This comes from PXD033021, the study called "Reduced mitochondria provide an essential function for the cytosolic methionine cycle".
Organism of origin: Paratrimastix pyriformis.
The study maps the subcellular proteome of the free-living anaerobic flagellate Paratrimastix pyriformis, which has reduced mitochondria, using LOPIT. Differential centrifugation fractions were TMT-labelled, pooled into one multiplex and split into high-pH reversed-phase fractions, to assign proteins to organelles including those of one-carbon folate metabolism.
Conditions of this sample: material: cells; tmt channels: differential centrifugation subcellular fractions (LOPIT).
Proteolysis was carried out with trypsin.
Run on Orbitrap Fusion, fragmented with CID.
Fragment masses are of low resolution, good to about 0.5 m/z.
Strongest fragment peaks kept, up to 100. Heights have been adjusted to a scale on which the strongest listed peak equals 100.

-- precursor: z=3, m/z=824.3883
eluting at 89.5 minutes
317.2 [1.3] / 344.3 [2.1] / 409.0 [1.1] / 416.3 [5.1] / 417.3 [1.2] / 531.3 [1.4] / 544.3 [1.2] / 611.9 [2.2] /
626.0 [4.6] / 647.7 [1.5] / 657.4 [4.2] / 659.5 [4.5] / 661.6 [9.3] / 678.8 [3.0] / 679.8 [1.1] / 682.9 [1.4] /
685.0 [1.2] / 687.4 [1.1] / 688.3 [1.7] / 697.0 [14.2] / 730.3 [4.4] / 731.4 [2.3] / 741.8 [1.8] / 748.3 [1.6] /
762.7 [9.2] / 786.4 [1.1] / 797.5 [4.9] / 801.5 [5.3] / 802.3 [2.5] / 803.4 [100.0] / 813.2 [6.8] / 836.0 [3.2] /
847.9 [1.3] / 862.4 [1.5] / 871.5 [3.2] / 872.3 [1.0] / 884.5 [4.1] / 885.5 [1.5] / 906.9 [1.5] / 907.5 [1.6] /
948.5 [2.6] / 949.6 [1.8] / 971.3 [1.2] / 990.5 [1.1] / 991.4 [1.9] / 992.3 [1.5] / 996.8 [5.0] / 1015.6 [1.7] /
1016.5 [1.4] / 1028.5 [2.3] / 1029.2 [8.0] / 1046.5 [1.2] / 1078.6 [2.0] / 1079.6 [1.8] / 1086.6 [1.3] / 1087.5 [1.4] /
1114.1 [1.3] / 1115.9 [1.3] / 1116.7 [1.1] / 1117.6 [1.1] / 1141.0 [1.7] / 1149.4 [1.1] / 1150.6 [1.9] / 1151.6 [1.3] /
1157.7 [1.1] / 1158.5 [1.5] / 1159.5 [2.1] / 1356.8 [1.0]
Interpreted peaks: b11++ 697.0, b10++ 661.6, b12++ 762.7, y8 801.5, b9++ 626.0, y6 659.5, y7 730.3, b13++ 836.0, b14++ 871.5, y9 948.5, y8 iso1 802.3, y7 iso1 731.4, b4++ 344.3, y9 iso1 949.6
Proposed peptide: [TMT6plex]-ADRDESSPYAAMM[Oxidation]AAQDVAAR (confidence 0.95); [TMT6plex]-ADRDESSPYAAM[Oxidation]MAAQDVAAR (confidence 0.05)
Too few site-determining ions to place the modification firmly.
Chemical formula: C98[13C]4H164N29[15N]O37S2 | Error: +0.4 ppm | Share of listed intensity explained: 25% | Bond coverage: 8 of 20 | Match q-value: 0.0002 | Source protein: Small subunit ribosomal protein S14e (PAPYR_1246, A0ABQ9YMN4) | Neutral mass: 2470.143 Da